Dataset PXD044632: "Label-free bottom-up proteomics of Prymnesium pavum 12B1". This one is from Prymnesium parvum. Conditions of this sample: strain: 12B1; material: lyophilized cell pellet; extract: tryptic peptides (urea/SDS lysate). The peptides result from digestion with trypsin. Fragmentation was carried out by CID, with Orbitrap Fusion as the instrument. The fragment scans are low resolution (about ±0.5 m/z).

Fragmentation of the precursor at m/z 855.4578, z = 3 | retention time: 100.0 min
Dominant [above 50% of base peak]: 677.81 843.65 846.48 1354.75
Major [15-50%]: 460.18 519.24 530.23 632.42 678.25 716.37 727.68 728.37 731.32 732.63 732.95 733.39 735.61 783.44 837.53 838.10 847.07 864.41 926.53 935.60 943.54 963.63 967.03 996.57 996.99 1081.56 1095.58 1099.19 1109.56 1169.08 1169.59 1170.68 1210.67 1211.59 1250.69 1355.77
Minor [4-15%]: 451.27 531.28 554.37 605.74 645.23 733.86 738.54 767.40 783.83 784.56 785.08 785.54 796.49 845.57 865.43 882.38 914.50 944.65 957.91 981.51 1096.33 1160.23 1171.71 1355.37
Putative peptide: VQFPSHVSVQTPSPTQIVLSGIDK, probability 0.90
PTMs: none; Monoisotopic mass: 2563.3646 Da; Bonds covered: 8 of 23; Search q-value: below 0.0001; Taxon: Prymnesium parvum; Precursor neutral mass: 2563.352 Da
Assignments: 677.81 y13++, 1354.75 y13+, 1210.67 b11+, 728.37 y14++, 1095.58 y21++ or b21++, 1109.56 b10+, 1170.68 y11+, 1211.59 b11+ isotope, 632.42 y6+, 519.24 y5+, 1169.08 y22++, 1081.56 a10+, 967.03 b18++, 864.41 b8-H2O+, 767.40 a7+, 1171.71 y11+ isotope, 882.38 b8+, 981.51 b9+